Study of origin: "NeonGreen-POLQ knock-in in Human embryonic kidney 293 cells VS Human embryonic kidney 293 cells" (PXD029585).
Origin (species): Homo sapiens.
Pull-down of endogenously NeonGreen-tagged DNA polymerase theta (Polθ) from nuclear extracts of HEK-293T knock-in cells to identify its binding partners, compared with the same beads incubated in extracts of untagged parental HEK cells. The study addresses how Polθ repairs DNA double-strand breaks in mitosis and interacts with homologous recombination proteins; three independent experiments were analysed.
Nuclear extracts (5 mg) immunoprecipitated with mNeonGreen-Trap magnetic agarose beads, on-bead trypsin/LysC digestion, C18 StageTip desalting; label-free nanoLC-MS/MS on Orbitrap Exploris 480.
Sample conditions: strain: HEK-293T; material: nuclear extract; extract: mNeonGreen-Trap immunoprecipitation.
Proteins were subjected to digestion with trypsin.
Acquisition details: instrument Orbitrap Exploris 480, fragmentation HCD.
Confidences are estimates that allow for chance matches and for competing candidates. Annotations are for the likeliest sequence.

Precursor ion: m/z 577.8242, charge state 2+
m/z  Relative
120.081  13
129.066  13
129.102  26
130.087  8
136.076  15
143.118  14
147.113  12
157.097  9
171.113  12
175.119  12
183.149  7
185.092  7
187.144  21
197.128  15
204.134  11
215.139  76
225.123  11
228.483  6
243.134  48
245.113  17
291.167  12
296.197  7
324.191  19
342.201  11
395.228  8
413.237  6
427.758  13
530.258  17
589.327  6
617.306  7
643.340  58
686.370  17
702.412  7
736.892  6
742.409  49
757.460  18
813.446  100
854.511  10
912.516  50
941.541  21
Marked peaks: 245.113 (y_2); 530.258 (y_4); 643.340 (y_5); 742.409 (y_6); 813.446 (y_7); 912.516 (y_8); 243.134 (b_2); 342.201 (b_3); 413.237 (b_4); 225.123 (b_2-18); 324.191 (b_3-18); 395.228 (b_4-18); 215.139 (a_2); 143.118 (VA-28 internal); 171.113 (VA internal)
Best hit: ELVAVLREPE - high, 99%
Theoretical neutral mass: 1153.6343 Da
Mass error: -0.4 ppm
From protein: Polyamine-modulated factor 1 (PMF1, Q6P1K2)
Residues: 196-205
Taxon: Homo sapiens
Observed mass: 1153.634 Da
Order not shown by the fragments: E1-L2, R7-E8, P9-E10